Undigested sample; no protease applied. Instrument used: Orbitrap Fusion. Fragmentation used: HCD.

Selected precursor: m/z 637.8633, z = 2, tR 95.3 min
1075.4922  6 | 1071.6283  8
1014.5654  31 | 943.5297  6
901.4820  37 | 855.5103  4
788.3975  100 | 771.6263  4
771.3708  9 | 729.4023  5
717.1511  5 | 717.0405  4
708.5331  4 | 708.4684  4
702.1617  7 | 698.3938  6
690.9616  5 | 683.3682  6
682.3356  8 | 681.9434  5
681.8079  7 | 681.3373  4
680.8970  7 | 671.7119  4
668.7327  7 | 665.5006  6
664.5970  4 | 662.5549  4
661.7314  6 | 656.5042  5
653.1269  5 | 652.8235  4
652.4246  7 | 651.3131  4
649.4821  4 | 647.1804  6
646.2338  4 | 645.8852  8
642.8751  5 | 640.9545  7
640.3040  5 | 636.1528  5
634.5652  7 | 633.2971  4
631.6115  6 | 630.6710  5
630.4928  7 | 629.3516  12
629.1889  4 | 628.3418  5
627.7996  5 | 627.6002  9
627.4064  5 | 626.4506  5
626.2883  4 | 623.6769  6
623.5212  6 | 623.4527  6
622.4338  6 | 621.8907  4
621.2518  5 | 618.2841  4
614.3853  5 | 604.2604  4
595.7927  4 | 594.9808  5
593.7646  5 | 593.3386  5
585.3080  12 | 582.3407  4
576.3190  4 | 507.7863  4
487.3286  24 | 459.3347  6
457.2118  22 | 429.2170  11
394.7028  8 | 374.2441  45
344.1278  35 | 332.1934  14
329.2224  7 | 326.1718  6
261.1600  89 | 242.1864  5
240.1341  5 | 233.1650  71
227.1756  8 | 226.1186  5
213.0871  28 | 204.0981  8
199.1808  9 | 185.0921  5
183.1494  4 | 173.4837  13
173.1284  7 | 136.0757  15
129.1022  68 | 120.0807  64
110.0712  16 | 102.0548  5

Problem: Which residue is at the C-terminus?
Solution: Alanine, written A.

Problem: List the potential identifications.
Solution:
* FLILPDMLKNA (very high, 99%)

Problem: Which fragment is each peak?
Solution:
- imm(F), 120.0807
- internal-PD-CO, 185.0921
- internal-LI-CO, 199.1808
- y2, 204.0981
- internal-PD, 213.0871
- internal-LI, 227.1756
- a2, 233.1650
- internal-LK, 242.1864
- b2, 261.1600
- internal-LPD, 326.1718
- y3, 332.1934
- internal-PDM, 344.1278
- b3, 374.2441
- y7^2, 394.7028
- internal-LPDM, 457.2118
- a4, 459.3347
- b4, 487.3286
- y9^2, 507.7863
- y5, 576.3190
- internal-PDMLK, 585.3080
- b10^2, 593.3386
- parent-NH3^2, 629.3516
- y7-NH3, 771.3708
- y7, 788.3975
- y8, 901.4820
- b8, 943.5297
- y9, 1014.5654
- b9, 1071.6283

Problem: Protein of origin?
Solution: Small nuclear ribonucleoprotein Sm D3 (SNRPD3, P62318), residues 70 to 80.

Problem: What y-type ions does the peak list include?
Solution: y2, y3, y5, y7, y8 and y9.

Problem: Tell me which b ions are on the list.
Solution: b2, b3, b4, b8, b9 and b10.